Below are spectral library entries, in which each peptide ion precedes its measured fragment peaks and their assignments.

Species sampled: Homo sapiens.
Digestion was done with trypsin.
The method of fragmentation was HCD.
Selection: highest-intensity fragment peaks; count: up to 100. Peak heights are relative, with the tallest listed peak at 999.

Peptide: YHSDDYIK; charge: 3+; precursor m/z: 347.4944
73.085   17; 74.061   41 <y1++>; 84.045   71; 84.082   455 <K-NH3 immonium>; 86.097   549 <L/I immonium>; 87.056   45; 87.080   25; 88.040   105 <D immonium>;
91.055   30; 101.072   101; 101.108   27 <K immonium>; 102.056   48; 104.053   42; 107.050   24; 110.072   169 <H immonium>; 112.088   50;
115.087   17; 119.050   66; 120.081   46; 124.039   22; 129.067   41; 129.103   460 <y1-H2O+>; 130.087   476 <y1-NH3+>; 130.603   14 <y2++>;
136.062   132; 136.076   999 <Y immonium>; 136.086   15; 141.066   20; 141.102   14; 147.044   27; 147.113   996 <y1+>; 152.057   84;
155.081   19; 155.118   14; 157.098   26; 158.093   26; 166.062   60; 173.129   205; 174.991   18; 175.119   125;
183.113   16; 185.165   20; 188.013   15; 197.129   20; 200.139   22; 201.124   81; 203.067   16 <internal SD>; 205.001   18;
212.135   24 <y3++>; 216.106   28; 218.150   19; 225.098   33 <internal HS>; 228.114   18; 232.039   31; 232.141   41; 234.146   16;
242.187   42 <y2-H2O+>; 249.161   87 <internal YI-CO>; 250.050   164; 251.103   33; 252.099   30 <b4++>; 252.873   29; 260.197   295 <y2+>; 273.135   71 <a2+>;
276.128   16; 277.156   16 <internal YI>; 277.605   16; 280.814   38; 284.104   107; 288.205   59; 289.163   37; 301.130   404 <b2+>;
304.098   19; 329.183   39; 332.499   24; 340.125   47 <internal HSD>; 350.625   15; 359.136   62; 368.140   46; 388.162   58 <b3+>;
405.646   27; 417.249   22; 423.249   67; 437.144   24; 455.156   50 <internal HSDD>; 466.285   31; 468.258   24; 485.180   23 <b4-H2O+>;
486.168   15; 503.190   96 <b4+>; 526.300   25; 538.266   54; 564.290   18; 582.194   15; 583.183   22; 595.285   203;
600.206   43 <b5-H2O+>; 601.199   19; 618.216   110 <b5+>; 628.308   24
How sure: 0.99

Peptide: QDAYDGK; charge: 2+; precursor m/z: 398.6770
56.050   69; 60.045   61; 60.057   111; 70.030   42; 70.066   737; 72.082   180; 74.061   251; 83.061   61;
84.045   679 <Q-NH3 immonium>; 84.082   999 <K-NH3 immonium>; 86.097   598; 87.056   44; 87.080   132; 88.040   140 <D immonium>; 100.088   41; 101.072   214 <a1+>;
101.108   79 <K immonium>; 102.056   280; 110.072   587; 112.052   45; 112.088   205; 113.071   64; 115.087   110; 116.071   79;
120.081   58; 127.087   76; 128.071   74; 129.066   75; 129.103   668 <y1-H2O+>; 130.066   152; 130.087   215 <y1-NH3+>; 136.076   581 <Y immonium>;
139.051   57; 141.066   37; 141.103   60; 147.113   300 <y1+>; 155.082   113; 157.062   53; 157.110   43; 158.093   201;
159.077   56; 166.062   36; 169.098   39; 170.061   77; 171.076   45; 173.129   71; 175.120   416; 181.061   297;
186.124   142 <y2-H2O+>; 187.072   49; 187.108   61 <y2-NH3+>; 195.075   37; 198.088   80; 199.072   224; 203.103   43; 204.135   755 <y2+>;
207.113   82; 213.087   44; 215.140   35; 216.099   35 <a2+>; 217.082   37; 224.103   190; 226.083   129 <b2-H2O+>; 227.067   173 <b2-NH3+>;
231.098   49; 232.141   142; 235.119   62; 241.080   36; 244.140   42; 244.167   35; 249.099   43; 252.098   98;
253.094   63; 267.109   56; 272.172   37; 281.664   82; 285.158   35; 286.154   62; 288.203   87; 297.122   83 <b3-H2O+>;
301.152   47 <y3-H2O+>; 304.852   99; 319.163   332 <y3+>; 330.852   37; 331.611   84; 337.184   36; 350.199   152; 359.205   55;
370.257   73; 381.222   37; 389.675   112 <precursor-H2O++>; 401.703   53; 415.159   37; 425.266   69; 432.182   36; 460.182   57 <b4-H2O+>;
482.226   145 <y4+>; 543.292   46; 553.263   114 <y5+>; 575.211   92 <b5-H2O+>
How sure: 0.99

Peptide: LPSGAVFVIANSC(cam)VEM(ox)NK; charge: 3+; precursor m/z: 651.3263
136.076   156; 147.113   279 <y1+>; 157.134   82; 173.129   165; 175.119   97; 183.149   103 <a2+>; 185.093   186; 185.129   86;
186.088   139; 201.124   156; 202.082   94; 211.143   93 <b2+>; 213.088   365; 223.155   84; 226.118   106; 229.118   77;
230.150   86; 240.097   112; 242.113   84 <internal PSG>; 244.128   69 <y2-NH3+>; 247.144   88; 248.069   85; 251.150   103; 260.197   129;
261.156   158 <y2+>; 262.152   171; 273.120   83 <internal ANS>; 294.148   130; 301.906   65; 312.157   151; 313.151   299 <internal PSGA>; 331.106   157;
344.195   67 <y3-CH4SO+>; 359.030   122; 384.225   75; 386.220   62; 398.672   72 <y6++>; 399.179   73; 408.190   275 <y3+>; 409.225   136;
412.220   386 <internal PSGAV>; 426.234   67 <b5+>; 440.282   67; 455.226   84; 473.237   118 <y4-CH4SO+>; 484.264   69; 490.698   66 <y8-NH3++>; 497.312   67 <a6+>;
504.284   126; 505.232   194; 512.259   64; 519.226   176 <y4-H2O+>; 525.305   312 <b6+>; 537.236   382 <y4+>; 541.279   64; 559.290   359 <internal PSGAVF>;
569.278   71; 572.306   168 <y5-CH4SO+>; 587.352   100; 618.316   117; 630.364   69; 634.295   119; 635.276   108; 636.302   312 <y5+>;
638.294   71; 640.325   127; 644.380   136 <a7+>; 654.367   96 <b7-H2O+>; 658.359   382; 672.373   696 <b7+>; 682.371   136; 717.384   99;
719.315   67; 725.409   74; 726.414   89; 732.339   164 <y6-CH4SO+>; 743.450   167 <a8+>; 753.412   407; 760.408   69; 771.441   999 <b8+>;
794.854   90; 796.332   257 <y6+>; 819.368   145 <y7-CH4SO+>; 842.471   69; 843.386   89; 852.465   87; 853.469   89; 883.364   285 <y7+>;
884.523   217 <b9+>; 916.378   112; 933.406   171 <y8-CH4SO+>; 955.558   67 <b10+>; 980.385   176 <y8-NH3+>; 987.414   81; 997.406   327 <y8+>; 1004.451   148 <y9-CH4SO+>;
1042.560   67; 1051.420   162 <y9-NH3+>; 1068.445   217 <y9+>; 1164.490   73 <y10-NH3+>
How sure: 0.99